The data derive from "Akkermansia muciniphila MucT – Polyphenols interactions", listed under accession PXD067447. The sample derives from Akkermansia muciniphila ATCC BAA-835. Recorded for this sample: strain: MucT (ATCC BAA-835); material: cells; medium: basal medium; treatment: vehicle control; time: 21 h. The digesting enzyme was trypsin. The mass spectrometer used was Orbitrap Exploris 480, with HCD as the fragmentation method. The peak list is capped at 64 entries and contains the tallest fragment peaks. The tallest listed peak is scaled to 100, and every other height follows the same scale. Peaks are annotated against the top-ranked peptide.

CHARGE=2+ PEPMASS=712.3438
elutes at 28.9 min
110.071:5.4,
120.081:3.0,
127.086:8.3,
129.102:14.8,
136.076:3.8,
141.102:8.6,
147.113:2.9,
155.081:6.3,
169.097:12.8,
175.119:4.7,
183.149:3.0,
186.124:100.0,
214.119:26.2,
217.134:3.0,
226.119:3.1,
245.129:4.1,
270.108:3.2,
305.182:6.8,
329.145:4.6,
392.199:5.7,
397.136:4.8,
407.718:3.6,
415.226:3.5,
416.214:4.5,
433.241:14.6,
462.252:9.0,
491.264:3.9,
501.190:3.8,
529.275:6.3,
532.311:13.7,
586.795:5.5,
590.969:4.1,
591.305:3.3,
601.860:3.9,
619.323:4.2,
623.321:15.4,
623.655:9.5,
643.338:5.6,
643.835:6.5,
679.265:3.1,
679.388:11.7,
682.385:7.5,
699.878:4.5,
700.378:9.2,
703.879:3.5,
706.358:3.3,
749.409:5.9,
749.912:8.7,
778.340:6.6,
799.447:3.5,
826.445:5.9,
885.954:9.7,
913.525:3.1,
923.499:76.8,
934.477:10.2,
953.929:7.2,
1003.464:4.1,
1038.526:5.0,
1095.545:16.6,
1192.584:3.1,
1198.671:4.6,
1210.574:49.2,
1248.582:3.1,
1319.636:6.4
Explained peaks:
mz,ion
147.11,y1 +K
305.18,y3 +SA
433.24,y4 +Q
532.31,y5 +V
826.45,y7 +FF
923.50,y8 +P
462.25,y8++
1038.53,y9 +D
1095.55,y10 +G
1210.57,y11 +D
214.12,b2 +NV
329.15,b3 +D
501.19,b5 +GD
129.10,y1-H2O
415.23,y4-H2O
416.21,y4-NH3
186.12,a2
217.13,int PF-CO
245.13,int PF
270.11,int GDP
392.20,int PFF
491.26,int PFFV
619.32,int PFFVQ
706.36,int PFFVQS
120.08,imm. F
Top candidate: NVDGDPFFVQSAK
Match confidence: very strong, 99%
Molecular formula: C64H94N16O21 | Theoretical neutral mass: 1422.6779 Da | Precursor mass error: -3.4 ppm | Explained intensity: 62% | Bonds covered: 9 of 12 | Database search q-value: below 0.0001 | Source protein: Glutamate-1-semialdehyde 2,1-aminomutase (hemL, B2UNE3) | Taxon: Akkermansia muciniphila | Observed mass: 1422.673 Da | Order not shown by the fragments: N1-V2, S11-A12